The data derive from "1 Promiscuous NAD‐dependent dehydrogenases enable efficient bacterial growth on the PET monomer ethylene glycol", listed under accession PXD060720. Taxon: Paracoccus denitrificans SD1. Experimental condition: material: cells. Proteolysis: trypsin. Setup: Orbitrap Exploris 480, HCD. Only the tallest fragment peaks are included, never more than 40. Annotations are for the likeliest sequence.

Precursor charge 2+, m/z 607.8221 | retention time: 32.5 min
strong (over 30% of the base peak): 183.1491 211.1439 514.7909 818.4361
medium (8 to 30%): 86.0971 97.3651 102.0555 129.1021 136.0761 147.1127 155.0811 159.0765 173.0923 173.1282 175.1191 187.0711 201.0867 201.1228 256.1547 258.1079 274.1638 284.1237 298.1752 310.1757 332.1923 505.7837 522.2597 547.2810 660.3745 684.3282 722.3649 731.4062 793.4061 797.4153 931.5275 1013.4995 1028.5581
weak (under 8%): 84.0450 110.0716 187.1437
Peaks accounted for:
* 84.05 = Q-17 immonium
* 86.10 = L/I immonium
* 129.10 = y1-18
* 147.11 = y1
* 159.08 = a2
* 173.13 = internal-IS-28
* 183.15 = internal-PI-28
* 187.07 = b2
* 201.12 = internal-IS
* 211.14 = internal-PI
* 284.12 = b3
* 298.18 = internal-PIS
* 332.19 = y3
* 505.78 = y10-18^2
* 514.79 = y10^2
* 547.28 = y5
* 660.37 = y6
* 731.41 = y7
* 818.44 = y8
* 931.53 = y9
Potential peptides: {"DAPISALSQGQK": 0.99}
PTMs: none | Calculated mass: 1213.6303 Da | Mass error: -0.5 ppm | Organism: Paracoccus denitrificans | Neutral mass: 1213.630 Da | Order taken from the database: D1-A2, S8-Q9, G10-Q11